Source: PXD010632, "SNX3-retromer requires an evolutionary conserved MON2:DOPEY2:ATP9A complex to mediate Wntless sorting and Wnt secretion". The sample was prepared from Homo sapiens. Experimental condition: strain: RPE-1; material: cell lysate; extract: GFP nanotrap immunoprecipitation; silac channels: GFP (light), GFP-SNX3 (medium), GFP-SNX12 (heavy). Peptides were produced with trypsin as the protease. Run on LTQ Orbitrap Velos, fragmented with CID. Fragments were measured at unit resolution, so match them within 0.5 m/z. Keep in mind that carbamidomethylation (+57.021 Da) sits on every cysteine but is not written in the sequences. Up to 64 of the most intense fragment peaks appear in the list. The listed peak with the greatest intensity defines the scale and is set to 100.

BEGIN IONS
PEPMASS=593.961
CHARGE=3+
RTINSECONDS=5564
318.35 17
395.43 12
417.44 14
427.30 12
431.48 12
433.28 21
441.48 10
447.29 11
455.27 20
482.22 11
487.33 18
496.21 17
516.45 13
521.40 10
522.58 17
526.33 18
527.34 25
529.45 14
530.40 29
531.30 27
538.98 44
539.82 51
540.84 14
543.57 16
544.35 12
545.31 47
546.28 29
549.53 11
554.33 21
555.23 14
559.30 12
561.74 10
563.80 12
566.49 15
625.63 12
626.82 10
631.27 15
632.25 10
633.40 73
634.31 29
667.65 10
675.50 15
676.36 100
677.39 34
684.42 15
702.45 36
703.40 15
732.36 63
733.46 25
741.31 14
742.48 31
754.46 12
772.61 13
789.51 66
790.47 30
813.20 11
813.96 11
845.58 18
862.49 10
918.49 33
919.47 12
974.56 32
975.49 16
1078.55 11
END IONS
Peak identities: 318.35 (y2+); 395.43 (y6++); 496.21 (b8++); 527.34 (y4-H2O+); 539.82 (y8++); 545.31 (y4+); 631.27 (b5+); 675.50 (b11++); 676.36 (y5+); 677.39 (y5+ isotope); 684.42 (b6-H2O+); 702.45 (b6+); 703.40 (b6+ isotope); 789.51 (y6+); 790.47 (y6+ isotope); 862.49 (b7+); 918.49 (y7+); 919.47 (y7+ isotope); 1078.55 (y8+)
Best hit: TK[Label:13C(6)15N(2)]EYTACELMNIYK[Label:13C(6)15N(2)]
Estimated probability: 99%
PTMs: a heavy SILAC label on K2 and a heavy SILAC label on K14
Calculated mass: 1778.8554 Da
Intensity explained: 40%
Backbone bonds with an ion: 8 of 13
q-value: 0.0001
Source protein: Phenylalanine--tRNA ligase beta subunit (FARSB, Q9NSD9)
Residues: 189-202
Organism: Homo sapiens
Measured neutral mass: 1778.861 Da
Stretches of unproven order: T1-T5, Y13-K14